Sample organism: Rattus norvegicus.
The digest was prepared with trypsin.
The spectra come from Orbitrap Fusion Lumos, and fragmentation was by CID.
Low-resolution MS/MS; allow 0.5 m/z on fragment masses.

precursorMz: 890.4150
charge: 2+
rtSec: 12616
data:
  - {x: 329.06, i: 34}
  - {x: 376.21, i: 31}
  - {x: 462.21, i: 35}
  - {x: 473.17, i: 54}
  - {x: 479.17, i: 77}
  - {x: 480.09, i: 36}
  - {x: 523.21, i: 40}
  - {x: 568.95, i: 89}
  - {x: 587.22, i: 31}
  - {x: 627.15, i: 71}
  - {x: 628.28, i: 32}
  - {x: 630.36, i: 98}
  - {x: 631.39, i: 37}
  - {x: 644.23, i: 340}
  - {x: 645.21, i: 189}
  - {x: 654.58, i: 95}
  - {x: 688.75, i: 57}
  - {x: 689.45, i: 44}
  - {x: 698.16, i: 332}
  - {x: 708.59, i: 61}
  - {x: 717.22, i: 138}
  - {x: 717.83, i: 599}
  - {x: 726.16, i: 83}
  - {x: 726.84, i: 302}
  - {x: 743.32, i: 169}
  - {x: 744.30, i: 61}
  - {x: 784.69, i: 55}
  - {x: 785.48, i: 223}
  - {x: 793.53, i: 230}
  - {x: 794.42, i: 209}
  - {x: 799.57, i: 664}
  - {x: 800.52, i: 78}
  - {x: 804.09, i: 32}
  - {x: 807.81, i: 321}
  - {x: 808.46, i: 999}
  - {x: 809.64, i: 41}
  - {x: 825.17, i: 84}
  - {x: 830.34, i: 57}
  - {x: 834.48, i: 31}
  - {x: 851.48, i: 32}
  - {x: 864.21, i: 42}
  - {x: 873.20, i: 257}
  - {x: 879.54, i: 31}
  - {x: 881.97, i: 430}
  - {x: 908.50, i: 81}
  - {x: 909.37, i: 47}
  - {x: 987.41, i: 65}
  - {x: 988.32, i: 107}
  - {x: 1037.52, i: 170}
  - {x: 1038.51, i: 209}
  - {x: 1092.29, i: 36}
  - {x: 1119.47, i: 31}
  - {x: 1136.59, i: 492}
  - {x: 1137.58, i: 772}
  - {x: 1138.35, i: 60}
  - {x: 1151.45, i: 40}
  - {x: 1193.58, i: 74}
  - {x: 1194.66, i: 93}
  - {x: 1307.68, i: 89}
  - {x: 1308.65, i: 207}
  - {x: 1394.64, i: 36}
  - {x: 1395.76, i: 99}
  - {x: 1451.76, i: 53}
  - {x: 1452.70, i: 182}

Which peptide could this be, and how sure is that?
  [TMT6plex]-LDTAYDEVGNSGYF, confident, 99%

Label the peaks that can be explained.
{"329.06": "y2", "473.17": "y4", "587.22": "y5", "644.23": "y6", "743.32": "y7", "987.41": "y9", "630.36": "b4", "793.53": "b5", "908.50": "b6", "1037.52": "b7", "1136.59": "b8", "1193.58": "b9", "1307.68": "b10", "1394.64": "b11", "1451.76": "b12", "627.15": "y6-NH3", "628.28": "y6-NH3 iso1", "631.39": "b4 iso1", "645.21": "y6 iso1", "744.30": "y7 iso1", "909.37": "b6 iso1"}